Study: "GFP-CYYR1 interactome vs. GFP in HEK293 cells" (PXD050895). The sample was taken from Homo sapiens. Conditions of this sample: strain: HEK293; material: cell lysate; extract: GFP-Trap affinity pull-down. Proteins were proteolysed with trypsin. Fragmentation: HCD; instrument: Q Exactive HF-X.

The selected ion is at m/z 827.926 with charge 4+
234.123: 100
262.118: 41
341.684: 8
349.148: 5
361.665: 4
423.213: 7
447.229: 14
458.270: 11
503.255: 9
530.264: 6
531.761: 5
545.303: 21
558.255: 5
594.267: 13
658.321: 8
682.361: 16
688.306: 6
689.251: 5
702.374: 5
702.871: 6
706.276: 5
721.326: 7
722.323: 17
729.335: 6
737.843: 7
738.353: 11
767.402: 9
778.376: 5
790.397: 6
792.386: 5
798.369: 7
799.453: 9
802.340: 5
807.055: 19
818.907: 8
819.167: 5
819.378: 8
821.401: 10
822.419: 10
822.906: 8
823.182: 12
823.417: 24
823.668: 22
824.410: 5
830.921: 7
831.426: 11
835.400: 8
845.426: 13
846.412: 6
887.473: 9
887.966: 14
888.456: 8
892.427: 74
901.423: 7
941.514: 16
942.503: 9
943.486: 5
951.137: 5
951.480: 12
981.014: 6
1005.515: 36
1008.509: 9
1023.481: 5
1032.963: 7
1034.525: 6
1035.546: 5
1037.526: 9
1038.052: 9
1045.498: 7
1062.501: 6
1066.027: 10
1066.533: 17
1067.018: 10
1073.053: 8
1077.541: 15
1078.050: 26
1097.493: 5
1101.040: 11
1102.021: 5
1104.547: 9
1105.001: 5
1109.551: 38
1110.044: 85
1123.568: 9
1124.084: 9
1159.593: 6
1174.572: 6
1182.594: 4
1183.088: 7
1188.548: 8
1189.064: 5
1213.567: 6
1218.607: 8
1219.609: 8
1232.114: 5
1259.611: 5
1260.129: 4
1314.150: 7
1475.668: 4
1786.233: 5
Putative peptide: KLNTTTMSNATANSSIRPIFGGTVYHSPVSR selected as M+1
Assignment confidence: long shot
Lower-ranked matches: none
Measured neutral mass: 3307.675 Da (M+1 peak)
Interpreted peaks: y6++ at 341.684, y7++ at 423.213, y4 at 458.270, b10++ at 531.761, y5 at 545.303, y6 at 682.361, b7 at 790.397, precursor-H2O++++ at 823.182, precursor-NH3++++ at 823.417, precursor-NH3++++ isotope at 823.668, y7 at 845.426, y27+++ at 951.137, y27+++ isotope at 951.480, a10 at 1034.525, y19++ at 1037.526, b10-NH3 at 1045.498, b10 at 1062.501, b20-H2O++ at 1066.027, b20-NH3++ at 1066.533, y20++ at 1073.053, y21++ at 1123.568, y11 at 1159.593, b23++ at 1182.594, b23++ isotope at 1183.088, b24++ at 1232.114, y24++ at 1259.611